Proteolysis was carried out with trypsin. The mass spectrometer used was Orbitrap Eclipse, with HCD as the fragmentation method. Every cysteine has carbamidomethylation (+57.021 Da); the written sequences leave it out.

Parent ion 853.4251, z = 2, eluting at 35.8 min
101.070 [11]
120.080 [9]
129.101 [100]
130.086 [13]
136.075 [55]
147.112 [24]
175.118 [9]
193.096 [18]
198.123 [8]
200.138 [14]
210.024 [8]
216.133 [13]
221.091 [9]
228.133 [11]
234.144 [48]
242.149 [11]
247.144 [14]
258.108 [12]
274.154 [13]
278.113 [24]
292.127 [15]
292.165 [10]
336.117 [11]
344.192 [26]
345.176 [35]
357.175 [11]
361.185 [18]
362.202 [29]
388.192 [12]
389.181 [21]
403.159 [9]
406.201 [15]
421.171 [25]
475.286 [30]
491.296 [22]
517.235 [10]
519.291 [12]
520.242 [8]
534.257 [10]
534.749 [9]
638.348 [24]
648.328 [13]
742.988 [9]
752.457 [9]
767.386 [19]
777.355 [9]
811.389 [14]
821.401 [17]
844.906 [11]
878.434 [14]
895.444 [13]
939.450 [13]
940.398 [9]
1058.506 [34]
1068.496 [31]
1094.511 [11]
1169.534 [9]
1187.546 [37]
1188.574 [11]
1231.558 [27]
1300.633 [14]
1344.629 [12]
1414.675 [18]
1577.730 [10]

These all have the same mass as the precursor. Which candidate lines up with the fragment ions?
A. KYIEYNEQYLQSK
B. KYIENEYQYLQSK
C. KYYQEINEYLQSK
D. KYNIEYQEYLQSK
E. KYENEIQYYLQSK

The answer is D. Looking at matched b and y ions, we get 15 for A, 14 for B, 14 for C, 22 for D and 12 for E.

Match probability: 99%
Annotated peaks: 101.070 [imm(Q)]; 129.101 [y1-H2O]; 130.086 [y1-NH3]; 136.075 [imm(Y)]; 147.112 [y1]; 200.138 [int(NI-CO)]; 216.133 [y2-H2O]; 228.133 [int(NI)]; 234.144 [y2]; 242.149 [int(LQ)]; 258.108 [int(QE)]; 274.154 [b2-H2O]; 278.113 [int(YN)]; 292.127 [int(YQ)]; 292.165 [b2]; 344.192 [y3-H2O]; 345.176 [y3-NH3]; 357.175 [int(NIE)]; 362.202 [y3]; 388.192 [b3-H2O]; 389.181 [b3-NH3]; 403.159 [int(EYQ-H2O)]; 406.201 [b3]; 421.171 [int(EYQ)]; 475.286 [y4]; 491.296 [a4]; 519.291 [b4]; 534.749 [b8 2+]; 638.348 [y5]; 648.328 [b5]; 767.386 [y6]; 811.389 [b6]; 844.906 [precursor-NH3 2+]; 878.434 [y7-NH3]; 895.444 [y7]; 939.450 [b7]; 1058.506 [y8]; 1068.496 [b8]; 1169.534 [y9-H2O]; 1187.546 [y9]; 1231.558 [b9]; 1300.633 [y10]; 1344.629 [b10]; 1414.675 [y11]; 1577.730 [y12]